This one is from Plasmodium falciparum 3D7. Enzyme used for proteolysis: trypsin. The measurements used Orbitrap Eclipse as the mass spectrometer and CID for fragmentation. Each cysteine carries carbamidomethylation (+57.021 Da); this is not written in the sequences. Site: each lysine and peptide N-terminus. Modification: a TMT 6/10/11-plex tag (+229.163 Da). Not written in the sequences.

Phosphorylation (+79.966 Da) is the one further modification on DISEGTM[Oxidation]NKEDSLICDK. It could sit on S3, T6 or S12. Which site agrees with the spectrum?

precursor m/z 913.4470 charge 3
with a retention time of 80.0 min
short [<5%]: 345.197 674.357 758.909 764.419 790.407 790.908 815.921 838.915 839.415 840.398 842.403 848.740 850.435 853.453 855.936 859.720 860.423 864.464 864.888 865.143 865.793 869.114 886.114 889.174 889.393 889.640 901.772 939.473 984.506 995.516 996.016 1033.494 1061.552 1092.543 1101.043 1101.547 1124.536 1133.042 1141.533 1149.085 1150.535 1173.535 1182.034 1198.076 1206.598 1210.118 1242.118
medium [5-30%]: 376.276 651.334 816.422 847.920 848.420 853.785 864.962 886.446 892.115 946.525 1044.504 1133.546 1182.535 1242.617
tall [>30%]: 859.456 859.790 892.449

The ions b10(2+) at 790.407 and b11(2+) at 847.920 fit S12 and not T6. b4 at 674.357, b10(2+) at 790.407 and b11(2+) at 847.920 will fit S12 but will not fit S3. Localized to S12: DISEGTM[Oxidation]NKEDS[Phospho]LICDK.

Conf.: very high
Fragment annotation: y1 at 376.276 | y3 at 651.334 | y4 at 764.419 | y6 at 1044.504 | b1 at 345.197 | b4 at 674.357 | b10(2+) at 790.407 | b11(2+) at 847.920 | b16(2+) at 1182.034 | y6-H3PO4 at 946.525 | y7-H3PO4 at 1061.552 | b11-H2O(2+) at 838.915 | b14-H3PO4(2+) at 995.516 | b16-H3PO4(2+) at 1133.042 | p-CH4SO(3+) at 892.115 | b10(2+) isotope at 790.908 | b11-H2O(2+) isotope at 839.415 | b11(2+) isotope at 848.420 | p-CH4SO(3+) isotope at 892.449 | b14-H3PO4(2+) isotope at 996.016 | b16-H3PO4(2+) isotope at 1133.546 | b16(2+) isotope at 1182.535